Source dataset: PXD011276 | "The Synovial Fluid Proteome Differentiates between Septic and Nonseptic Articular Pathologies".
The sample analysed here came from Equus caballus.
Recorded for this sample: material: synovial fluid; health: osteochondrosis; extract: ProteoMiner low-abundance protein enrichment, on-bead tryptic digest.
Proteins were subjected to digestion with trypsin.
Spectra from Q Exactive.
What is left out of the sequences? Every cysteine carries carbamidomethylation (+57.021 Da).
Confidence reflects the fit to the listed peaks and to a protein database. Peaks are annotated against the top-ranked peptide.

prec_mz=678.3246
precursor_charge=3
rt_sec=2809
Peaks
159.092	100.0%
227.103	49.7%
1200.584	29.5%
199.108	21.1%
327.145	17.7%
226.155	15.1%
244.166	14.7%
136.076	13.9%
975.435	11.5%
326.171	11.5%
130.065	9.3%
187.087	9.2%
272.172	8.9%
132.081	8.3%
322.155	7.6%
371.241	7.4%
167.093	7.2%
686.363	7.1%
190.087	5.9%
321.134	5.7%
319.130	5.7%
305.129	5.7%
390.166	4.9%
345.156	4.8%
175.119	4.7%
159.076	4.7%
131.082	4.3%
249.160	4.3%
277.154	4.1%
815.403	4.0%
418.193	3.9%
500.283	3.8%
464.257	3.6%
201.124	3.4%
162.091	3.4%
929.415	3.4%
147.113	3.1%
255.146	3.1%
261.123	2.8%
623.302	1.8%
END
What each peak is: 175.119 = y1 | 272.172 = y2 | 371.241 = y3 | 500.283 = y4 | 686.363 = y5 | 815.403 = y6 | 975.435 = y7 | 1200.584 = y9 | 159.076 = b2 | 345.156 = b3 | 255.146 = y2-NH3 | 327.145 = b3-H2O | 131.082 = a2 | 199.108 = internal PE-CO | 226.155 = internal PK | 227.103 = internal PE | 261.123 = internal YP | 326.171 = internal PEV | 390.166 = internal YPE | 136.076 = imm Y | 159.092 = imm W
Best candidate: GTWYPEVPKCEWEVPR - confident, 99%
Mods: only the fixed ones
Formula: C94H133N23O26S
Calculated monoisotopic mass: 2031.9513 Da
Precursor error: +0.3 ppm
Intensity explained: 75%
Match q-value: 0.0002
From protein: Sushi domain-containing protein (LOC106783161, F6YWC0)
Protein's organism: Equus caballus